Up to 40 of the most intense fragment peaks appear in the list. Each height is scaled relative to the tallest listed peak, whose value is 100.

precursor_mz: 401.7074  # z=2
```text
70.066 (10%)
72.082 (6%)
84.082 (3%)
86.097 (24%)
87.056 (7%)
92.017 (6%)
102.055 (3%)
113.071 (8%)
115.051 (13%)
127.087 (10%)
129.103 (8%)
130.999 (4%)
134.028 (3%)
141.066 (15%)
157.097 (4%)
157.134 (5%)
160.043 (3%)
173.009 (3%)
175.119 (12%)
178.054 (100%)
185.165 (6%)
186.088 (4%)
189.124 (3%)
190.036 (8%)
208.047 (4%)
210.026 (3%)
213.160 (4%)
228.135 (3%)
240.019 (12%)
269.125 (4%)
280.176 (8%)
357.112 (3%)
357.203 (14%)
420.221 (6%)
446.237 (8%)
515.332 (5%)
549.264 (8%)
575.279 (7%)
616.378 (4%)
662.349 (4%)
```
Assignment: [+43.0058]-ALEAAER (confidence 60%)
Explained peaks: Imm-L/I at 86.097, a1 at 87.056, Imm-E at 102.055, b1 at 115.051, y1 at 175.119, b2 at 228.135, y4 at 446.237, y5 at 575.279

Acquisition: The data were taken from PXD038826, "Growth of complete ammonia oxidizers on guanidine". Biological source: Candidatus Nitrospira inopinata. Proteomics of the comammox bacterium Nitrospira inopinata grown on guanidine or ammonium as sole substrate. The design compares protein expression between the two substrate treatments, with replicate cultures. Enzymatic digestion was performed using trypsin. The instrument was Q Exactive HF, and the fragmentation method was HCD.